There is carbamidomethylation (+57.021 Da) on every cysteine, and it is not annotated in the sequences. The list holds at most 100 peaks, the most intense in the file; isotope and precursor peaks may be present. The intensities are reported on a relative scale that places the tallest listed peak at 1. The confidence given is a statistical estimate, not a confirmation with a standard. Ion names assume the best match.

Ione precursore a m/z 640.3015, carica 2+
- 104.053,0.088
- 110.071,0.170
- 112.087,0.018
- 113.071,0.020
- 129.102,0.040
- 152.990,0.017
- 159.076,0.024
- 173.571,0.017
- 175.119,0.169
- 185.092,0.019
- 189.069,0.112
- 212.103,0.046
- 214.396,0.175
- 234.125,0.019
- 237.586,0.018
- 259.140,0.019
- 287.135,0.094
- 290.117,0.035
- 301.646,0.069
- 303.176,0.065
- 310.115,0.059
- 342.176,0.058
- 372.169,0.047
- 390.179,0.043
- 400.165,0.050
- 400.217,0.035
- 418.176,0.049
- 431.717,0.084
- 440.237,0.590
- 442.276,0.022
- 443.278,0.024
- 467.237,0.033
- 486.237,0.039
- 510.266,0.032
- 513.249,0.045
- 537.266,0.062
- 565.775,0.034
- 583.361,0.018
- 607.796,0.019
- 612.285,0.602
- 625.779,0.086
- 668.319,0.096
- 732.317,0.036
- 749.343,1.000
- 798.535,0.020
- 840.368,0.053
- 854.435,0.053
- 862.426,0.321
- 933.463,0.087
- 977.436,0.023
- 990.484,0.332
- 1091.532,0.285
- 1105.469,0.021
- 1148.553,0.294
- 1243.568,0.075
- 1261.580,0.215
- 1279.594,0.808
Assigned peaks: 175.119 = y1 | 303.176 = y2 | 440.237 = y3 | 612.285 = y5 | 749.343 = y6 | 862.426 = y7 | 431.717 = y7++ | 933.463 = y8 | 467.237 = y8++ | 990.484 = y9 | 1091.532 = y10 | 1148.553 = y11 | 189.069 = b2 | 290.117 = b3 | 418.176 = b5 | 668.319 = b7 | 840.368 = b9 | 732.317 = y6-NH3 | 537.266 = y10-H2O++ | 565.775 = y11-H2O++ | 400.165 = b5-H2O | 513.249 = b6-H2O | 390.179 = a5 | 1279.594 = p | 159.076 = internal GT | 287.135 = internal GTGA | 310.115 = internal HGD | 104.053 = M immonium | 110.071 = H immonium | 112.087 = R-NH3 immonium
Plausible peptides:
1) MGTGALHGDHQR (99%)
Monoisotopic mass: 1278.5888 Da
Precursor error: -0.2 ppm
Explained intensity: 82%
Bond coverage: 10 of 11
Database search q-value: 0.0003
Neutral mass: 1278.588 Da

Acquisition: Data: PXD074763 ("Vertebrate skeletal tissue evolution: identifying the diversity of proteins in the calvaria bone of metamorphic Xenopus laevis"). Organism: Xenopus laevis. Experimental condition: material: calvaria bone (frontoparietal); time: stage NF60 (metamorphic tadpole). Cleaved with trypsin. The instrument used was Q Exactive HF-X. The peak lists were processed by MaxQuant, which moves fragments of known charge to their 1+ m/z.